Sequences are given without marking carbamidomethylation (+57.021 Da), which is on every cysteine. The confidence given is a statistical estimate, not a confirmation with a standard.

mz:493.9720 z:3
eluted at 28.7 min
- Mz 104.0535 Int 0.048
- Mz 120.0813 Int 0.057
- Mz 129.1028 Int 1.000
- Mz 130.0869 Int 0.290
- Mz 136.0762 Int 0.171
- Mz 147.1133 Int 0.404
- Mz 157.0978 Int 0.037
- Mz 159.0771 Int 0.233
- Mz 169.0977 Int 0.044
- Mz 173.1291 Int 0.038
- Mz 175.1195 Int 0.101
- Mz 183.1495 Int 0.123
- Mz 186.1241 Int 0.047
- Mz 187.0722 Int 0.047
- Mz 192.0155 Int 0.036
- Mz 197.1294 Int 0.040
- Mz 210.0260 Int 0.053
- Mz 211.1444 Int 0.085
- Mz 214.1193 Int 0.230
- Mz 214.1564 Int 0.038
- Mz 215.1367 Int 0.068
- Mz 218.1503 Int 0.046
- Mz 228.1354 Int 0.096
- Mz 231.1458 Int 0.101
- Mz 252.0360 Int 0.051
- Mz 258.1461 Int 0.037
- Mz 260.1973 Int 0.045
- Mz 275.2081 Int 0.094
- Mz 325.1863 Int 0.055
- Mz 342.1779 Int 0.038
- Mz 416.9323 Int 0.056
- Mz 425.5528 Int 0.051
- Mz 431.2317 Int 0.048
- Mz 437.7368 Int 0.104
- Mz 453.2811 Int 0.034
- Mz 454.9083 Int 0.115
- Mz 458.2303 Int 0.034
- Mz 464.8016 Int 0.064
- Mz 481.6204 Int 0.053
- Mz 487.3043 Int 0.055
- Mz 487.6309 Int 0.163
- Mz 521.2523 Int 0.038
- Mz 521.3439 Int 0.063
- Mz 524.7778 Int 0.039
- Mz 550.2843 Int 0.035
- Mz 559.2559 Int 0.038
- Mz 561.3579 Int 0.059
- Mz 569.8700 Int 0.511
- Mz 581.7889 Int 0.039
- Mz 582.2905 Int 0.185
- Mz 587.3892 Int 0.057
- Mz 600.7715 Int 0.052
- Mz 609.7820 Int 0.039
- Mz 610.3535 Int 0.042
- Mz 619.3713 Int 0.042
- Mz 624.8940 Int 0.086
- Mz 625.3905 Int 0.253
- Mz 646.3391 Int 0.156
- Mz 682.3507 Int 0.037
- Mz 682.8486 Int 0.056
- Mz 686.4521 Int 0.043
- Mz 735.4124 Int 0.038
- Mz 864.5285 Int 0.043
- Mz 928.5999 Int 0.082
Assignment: GGVQPLNKVNVVKK, probability 99%
Mods: none
Chemical formula: C66H118N20O18
Monoisotopic mass: 1478.8933 Da
Precursor mass error: +0.6 ppm
Cleavages seen: 8 of 13
Protein match: Ribosomal protein L32 (Esi_0082_0012, D8LTG6)
Species: Ectocarpus siliculosus
Matched peaks: 129.10 y1-H2O+; 130.09 y1-NH3+; 147.11 y1+; 186.12 a3+; 214.12 b3+; 275.21 y2+; 325.19 VQP internal; 342.18 b4+; 453.28 PLNK internal; 464.80 y8++; 521.34 y9++; 561.36 y10-NH3++; 569.87 y10++; 587.39 y5+; 625.39 y11-NH3++; 686.45 y6+; 928.60 y8+

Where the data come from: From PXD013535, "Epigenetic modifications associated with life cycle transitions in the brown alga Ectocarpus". The sample was taken from Ectocarpus siliculosus. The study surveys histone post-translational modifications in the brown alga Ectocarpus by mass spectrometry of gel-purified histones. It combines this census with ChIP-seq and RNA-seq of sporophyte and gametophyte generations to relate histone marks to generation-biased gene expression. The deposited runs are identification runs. The sample: strain: Ec32; material: histones from isolated nuclei; extract: acid-extracted histones, SDS-PAGE gel band, protease digest. Proteins were cut into peptides with trypsin. Measured on Q Exactive HF-X (HCD).